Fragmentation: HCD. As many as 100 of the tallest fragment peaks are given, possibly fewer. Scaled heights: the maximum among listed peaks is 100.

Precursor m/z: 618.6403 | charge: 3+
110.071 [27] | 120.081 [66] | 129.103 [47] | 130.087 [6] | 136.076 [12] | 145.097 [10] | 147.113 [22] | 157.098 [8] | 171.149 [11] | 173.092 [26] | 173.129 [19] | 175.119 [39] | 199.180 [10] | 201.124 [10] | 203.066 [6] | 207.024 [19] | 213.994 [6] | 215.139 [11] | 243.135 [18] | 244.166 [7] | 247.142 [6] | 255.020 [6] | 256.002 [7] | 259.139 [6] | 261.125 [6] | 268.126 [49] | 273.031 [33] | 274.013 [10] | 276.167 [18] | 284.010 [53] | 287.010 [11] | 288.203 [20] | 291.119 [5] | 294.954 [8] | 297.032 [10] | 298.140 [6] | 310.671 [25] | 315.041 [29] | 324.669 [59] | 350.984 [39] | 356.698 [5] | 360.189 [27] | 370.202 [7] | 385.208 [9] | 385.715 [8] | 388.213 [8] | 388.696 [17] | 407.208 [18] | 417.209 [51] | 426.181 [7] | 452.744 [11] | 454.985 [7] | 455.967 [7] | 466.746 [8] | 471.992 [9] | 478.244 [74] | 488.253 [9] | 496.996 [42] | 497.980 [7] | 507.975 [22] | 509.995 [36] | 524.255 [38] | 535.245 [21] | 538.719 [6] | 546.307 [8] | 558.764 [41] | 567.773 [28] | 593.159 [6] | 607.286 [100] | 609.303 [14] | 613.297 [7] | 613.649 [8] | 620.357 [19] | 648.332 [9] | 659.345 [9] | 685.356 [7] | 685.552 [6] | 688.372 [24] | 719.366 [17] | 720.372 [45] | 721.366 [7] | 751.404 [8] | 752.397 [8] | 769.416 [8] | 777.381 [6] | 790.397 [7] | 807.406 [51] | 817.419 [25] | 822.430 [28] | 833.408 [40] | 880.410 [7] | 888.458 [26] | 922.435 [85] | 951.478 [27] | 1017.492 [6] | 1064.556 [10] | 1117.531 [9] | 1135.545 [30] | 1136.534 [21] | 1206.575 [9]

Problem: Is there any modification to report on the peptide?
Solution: Yes, list oxidation on M4.

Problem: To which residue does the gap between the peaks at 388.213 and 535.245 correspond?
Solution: They sit 147.032 apart, and that matches methionine (M) with oxidation (residue mass 147.035).

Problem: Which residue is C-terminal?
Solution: Arginine [R].

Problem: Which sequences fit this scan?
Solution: {"HLHM(+15.99)LAGGVDSLEAMTR": "firm"}

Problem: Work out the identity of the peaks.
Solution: 607.286 y5, 922.435 y8, 478.244 y4, 324.669 b5++, 417.209 b8++, 807.406 y7, 268.126 b4++, 129.103 int(GV-CO), 720.372 y6, 558.764 b11-H2O++, 833.408 b8, 175.119 y1, 524.255 b10++, 1135.545 y11, 567.773 b11++, 360.189 b6++, 110.071 H immonium, 535.245 b4, 173.129 int(SL-CO), 243.135 int(LE), 407.208 y3, 276.167 y2, 388.696 b7++, 719.366 b6, 215.139 int(LE-CO), 201.124 int(SL), 648.332 b5, 1117.531 y11-H2O, 1206.575 y12, 157.098 int(GV), 388.213 b3, 466.746 b9++, 769.416 b8-CH4SO, 370.202 b3-H2O, 259.139 y2-NH3, 203.066 int(DS)

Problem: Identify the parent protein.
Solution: Vacuolar protein sorting-associated protein 53 homolog (VPS53, Q5VIR6), residues 151 to 167.